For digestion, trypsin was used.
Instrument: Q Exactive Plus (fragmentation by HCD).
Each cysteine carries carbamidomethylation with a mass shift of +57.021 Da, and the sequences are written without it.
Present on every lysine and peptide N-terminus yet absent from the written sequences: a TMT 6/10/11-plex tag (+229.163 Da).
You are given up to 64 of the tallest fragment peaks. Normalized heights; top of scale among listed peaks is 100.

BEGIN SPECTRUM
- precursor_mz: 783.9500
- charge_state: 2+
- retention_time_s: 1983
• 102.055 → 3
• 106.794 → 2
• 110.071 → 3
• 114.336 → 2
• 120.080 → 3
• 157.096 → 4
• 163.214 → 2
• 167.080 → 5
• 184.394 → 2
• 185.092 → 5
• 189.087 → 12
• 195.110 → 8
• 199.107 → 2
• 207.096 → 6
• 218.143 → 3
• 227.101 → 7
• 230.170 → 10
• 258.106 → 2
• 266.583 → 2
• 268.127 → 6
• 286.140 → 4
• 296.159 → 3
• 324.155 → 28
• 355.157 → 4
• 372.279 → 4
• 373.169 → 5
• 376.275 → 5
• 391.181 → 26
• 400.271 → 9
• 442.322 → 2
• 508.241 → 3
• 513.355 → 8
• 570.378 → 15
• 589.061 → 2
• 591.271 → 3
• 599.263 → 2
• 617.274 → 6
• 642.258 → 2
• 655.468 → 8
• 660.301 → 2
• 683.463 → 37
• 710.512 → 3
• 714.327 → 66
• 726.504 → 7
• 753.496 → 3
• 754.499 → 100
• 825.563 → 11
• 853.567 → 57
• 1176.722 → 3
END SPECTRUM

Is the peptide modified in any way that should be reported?
None.

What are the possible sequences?
GLLGLAVPPEPSTS - 0.99

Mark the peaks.
102.055 is Imm-E, 157.096 is int(PS-CO), 167.080 is int(PS-H2O), 185.092 is int(PS), 189.087 is y2-H2O+, 195.110 is int(PP), 199.107 is int(PE-CO), 207.096 is y2+, 227.101 is int(PE), 230.170 is whole tag, 268.127 is int(PST-H2O), 286.140 is int(PST), 324.155 is int(PPE), 372.279 is a2+, 373.169 is y4-H2O+, 391.181 is y4+, 400.271 is b2+, 508.241 is int(PPEPS), 513.355 is b3+, 570.378 is b4+, 599.263 is y6-H2O+, 617.274 is y6+, 655.468 is a5+, 683.463 is b5+, 714.327 is y7+, 726.504 is a6+, 754.499 is b6+, 853.567 is b7+, 1176.722 is b10+

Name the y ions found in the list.
y2, y4, y6 and y7.

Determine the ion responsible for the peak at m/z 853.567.
m/z 853.567 is identified as b7+, representing the first 7 residues (GLLGLAV), charge 1+.

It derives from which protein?
Major vault protein (MVP, Q5ZMI4), residues 836 to 849.